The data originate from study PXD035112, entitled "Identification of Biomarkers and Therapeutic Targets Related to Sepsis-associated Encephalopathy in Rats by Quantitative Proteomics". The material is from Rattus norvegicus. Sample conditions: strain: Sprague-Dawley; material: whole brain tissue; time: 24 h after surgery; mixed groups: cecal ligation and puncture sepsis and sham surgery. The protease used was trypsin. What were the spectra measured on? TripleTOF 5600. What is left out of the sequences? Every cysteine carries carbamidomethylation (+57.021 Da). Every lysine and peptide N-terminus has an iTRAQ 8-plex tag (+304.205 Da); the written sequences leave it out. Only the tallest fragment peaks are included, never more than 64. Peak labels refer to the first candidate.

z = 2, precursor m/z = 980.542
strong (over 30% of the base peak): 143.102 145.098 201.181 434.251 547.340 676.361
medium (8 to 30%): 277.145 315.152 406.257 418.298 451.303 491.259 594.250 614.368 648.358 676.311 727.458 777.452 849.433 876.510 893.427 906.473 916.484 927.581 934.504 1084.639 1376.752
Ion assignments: 727.458: y3 +LYK, 1084.639: y6 +ELD, 434.251: b1 +E, 547.340: b2 +L, 876.510: b5 +LDT, 406.257: a1
Putative IDs:
  ELLDTELDLYK, fairly high, 90%
Mods: only the fixed ones | Formula: C75[13C]14H146N18[15N]2O28 | Share of listed intensity explained: 32% | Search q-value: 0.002 | Protein's organism: Rattus norvegicus | Observed mass: 1959.069 Da | Stretches of unproven order: L3-T5, E6-D8, L9-K11